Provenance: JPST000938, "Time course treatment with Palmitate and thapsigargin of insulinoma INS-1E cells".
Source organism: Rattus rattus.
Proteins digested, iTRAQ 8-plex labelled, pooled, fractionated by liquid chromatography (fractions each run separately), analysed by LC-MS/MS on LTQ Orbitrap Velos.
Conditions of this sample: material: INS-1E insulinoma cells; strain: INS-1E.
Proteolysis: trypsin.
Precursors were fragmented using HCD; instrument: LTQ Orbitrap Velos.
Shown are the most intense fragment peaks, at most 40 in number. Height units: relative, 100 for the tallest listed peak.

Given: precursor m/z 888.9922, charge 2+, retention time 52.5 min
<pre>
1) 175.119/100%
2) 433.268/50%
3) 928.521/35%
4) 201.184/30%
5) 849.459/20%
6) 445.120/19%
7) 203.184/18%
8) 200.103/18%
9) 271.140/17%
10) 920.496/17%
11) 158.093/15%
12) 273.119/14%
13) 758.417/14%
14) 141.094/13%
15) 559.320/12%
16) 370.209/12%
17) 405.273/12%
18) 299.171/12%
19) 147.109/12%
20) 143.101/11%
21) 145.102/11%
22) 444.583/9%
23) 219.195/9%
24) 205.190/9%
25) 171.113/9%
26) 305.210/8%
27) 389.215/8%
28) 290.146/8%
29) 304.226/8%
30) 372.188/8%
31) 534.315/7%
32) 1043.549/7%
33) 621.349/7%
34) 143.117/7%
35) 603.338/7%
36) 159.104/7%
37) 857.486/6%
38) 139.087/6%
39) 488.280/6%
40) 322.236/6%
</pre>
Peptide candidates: {"(itraq8)-QTSLDAVAQAVVDR": "near certain"}
Precursor mass error: +0.8 ppm; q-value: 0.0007; Protein: TGF-beta activated kinase 1/MAP3K7 binding protein 1 (Tab1, A0A0U1RRU5); Position in protein: 371-384; Residues whose order the peaks leave open: A8-Q9
Explained peaks:
* 175.119 = y1
* 433.268 = b1
* 928.521 = y9
* 849.459 = b5
* 200.103 = int AQ
* 271.140 = int AQA
* 920.496 = b6
* 158.093 = y1-NH3
* 273.119 = y2-NH3
* 758.417 = y7
* 559.320 = y5
* 370.209 = int AVAQ
* 405.273 = a1
* 299.171 = int VAQ
* 171.113 = int AV
* 305.210 = tag ion
* 389.215 = y3
* 290.146 = y2
* 372.188 = y3-NH3
* 534.315 = b2
* 1043.549 = y10
* 621.349 = b3
* 143.117 = int AV-CO
* 603.338 = b3-H2O
* 857.486 = y8
* 488.280 = y4